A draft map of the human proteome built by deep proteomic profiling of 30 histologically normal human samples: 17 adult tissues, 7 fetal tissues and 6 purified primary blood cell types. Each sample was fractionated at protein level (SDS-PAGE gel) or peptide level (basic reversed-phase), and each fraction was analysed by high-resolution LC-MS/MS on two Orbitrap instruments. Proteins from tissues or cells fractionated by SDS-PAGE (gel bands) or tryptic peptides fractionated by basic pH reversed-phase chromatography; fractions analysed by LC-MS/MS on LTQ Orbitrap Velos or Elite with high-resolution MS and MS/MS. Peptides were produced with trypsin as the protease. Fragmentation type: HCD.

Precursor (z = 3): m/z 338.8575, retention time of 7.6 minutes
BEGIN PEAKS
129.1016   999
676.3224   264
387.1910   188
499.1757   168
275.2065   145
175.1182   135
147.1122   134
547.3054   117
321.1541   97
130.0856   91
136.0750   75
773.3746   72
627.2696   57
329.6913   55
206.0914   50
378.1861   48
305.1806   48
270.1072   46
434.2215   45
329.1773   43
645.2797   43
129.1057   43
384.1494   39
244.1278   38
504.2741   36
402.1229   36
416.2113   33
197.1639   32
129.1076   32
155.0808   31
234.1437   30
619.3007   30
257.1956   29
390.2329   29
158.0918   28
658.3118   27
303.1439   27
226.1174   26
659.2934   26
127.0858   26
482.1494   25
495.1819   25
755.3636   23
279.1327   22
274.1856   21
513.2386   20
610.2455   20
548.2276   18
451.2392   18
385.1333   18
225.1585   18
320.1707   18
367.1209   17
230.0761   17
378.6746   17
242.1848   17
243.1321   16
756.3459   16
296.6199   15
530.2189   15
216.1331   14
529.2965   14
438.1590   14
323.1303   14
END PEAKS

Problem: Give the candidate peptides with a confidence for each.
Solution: IKPGDNDKK
Match confidence: firm, 99%

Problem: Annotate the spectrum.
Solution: y1-H2O (129.1016); y6 (676.3224); y7++ (387.1910); int(PGDND) (499.1757); y2 (275.2065); y1 (147.1122); y1-NH3 (130.0856); y7 (773.3746); int(PGDNDK) (627.2696); y7-H2O++ (378.1861); int(PGD) (270.1072); int(PGDN) (384.1494); y4-NH3++ (244.1278); y4 (504.2741); int(GDND) (402.1229); y5 (619.3007); y2-H2O (257.1956); y3 (390.2329); y6-H2O (658.3118); y6-NH3 (659.2934); y7-H2O (755.3636); y8++ (451.2392); b2-NH3 (225.1585); y7-NH3++ (378.6746); b2 (242.1848); y7-NH3 (756.3459)

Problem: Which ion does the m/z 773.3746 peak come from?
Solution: Ion: y7. m/z: 773.3746. Corresponds to the last 7 residues (PGDNDKK), charge 1+.

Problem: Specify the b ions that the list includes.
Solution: b2.